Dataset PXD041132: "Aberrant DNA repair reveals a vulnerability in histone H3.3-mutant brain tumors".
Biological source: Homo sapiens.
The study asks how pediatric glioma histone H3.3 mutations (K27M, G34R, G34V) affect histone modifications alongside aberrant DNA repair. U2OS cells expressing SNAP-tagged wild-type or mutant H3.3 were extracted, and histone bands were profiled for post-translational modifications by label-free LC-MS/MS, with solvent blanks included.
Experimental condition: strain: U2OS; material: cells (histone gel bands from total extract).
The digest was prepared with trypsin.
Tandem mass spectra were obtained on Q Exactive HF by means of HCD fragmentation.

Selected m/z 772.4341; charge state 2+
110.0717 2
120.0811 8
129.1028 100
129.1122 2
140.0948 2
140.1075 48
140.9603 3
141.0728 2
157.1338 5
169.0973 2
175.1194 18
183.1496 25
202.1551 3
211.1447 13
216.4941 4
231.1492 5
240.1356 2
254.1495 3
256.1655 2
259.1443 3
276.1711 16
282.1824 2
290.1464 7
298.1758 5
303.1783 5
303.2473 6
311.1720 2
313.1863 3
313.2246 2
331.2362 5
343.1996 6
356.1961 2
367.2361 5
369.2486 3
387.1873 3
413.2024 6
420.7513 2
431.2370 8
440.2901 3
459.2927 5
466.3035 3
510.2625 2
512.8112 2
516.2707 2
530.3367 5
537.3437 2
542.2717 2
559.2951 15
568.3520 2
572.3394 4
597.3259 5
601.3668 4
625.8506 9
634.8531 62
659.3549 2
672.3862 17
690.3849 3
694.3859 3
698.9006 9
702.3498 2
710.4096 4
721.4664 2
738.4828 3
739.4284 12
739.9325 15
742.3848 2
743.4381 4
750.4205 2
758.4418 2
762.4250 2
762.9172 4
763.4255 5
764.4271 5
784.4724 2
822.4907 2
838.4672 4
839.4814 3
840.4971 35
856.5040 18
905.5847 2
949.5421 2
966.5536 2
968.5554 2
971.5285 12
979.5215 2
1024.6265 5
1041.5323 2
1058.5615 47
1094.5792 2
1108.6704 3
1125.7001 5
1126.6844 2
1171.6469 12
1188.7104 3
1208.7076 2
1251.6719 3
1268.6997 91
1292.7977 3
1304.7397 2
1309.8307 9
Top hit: FKPLSDK[+56.0262]IQQQR (probable, 90%)
Elemental formula: C69H114N20O20
Mass error: +1.2 ppm
Bond coverage: 11 of 11
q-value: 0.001
Source protein: Replication factor C subunit 4 (RFC4, P35249)
Residues: 199-210
Taxon: Homo sapiens
Stretches of unproven order: none
Peak assignments:
| m/z | ion |
|---|---|
| 175.1194 | y1+ |
| 303.1783 | y2+ |
| 431.2370 | y3+ |
| 559.2951 | y4+ |
| 672.3862 | y5+ |
| 856.5040 | y6+ |
| 971.5285 | y7+ |
| 1058.5615 | y8+ |
| 1171.6469 | y9+ |
| 1268.6997 | y10+ |
| 634.8531 | y10++ |
| 698.9006 | y11++ |
| 276.1711 | b2+ |
| 542.2717 | y4-NH3+ |
| 839.4814 | y6-NH3+ |
| 1041.5323 | y8-NH3+ |
| 1251.6719 | y10-NH3+ |
| 625.8506 | y10-H2O++ |
| 690.3849 | y11-NH3++ |
| 259.1443 | b2-NH3+ |
| 356.1961 | b3-NH3+ |
| 968.5554 | b8-NH3+ |
| 763.4255 | p-H2O++ |
| 183.1496 | internal PL-CO |
| 211.1447 | internal PL |
| 298.1758 | internal PLS |
| 387.1873 | internal SDK[+56.0262] |
| 413.2024 | internal PLSD |
| 597.3259 | internal PLSDK[+56.0262] |
| 710.4096 | internal PLSDK[+56.0262]I |
| 120.0811 | imm F |
| 129.1122 | imm R |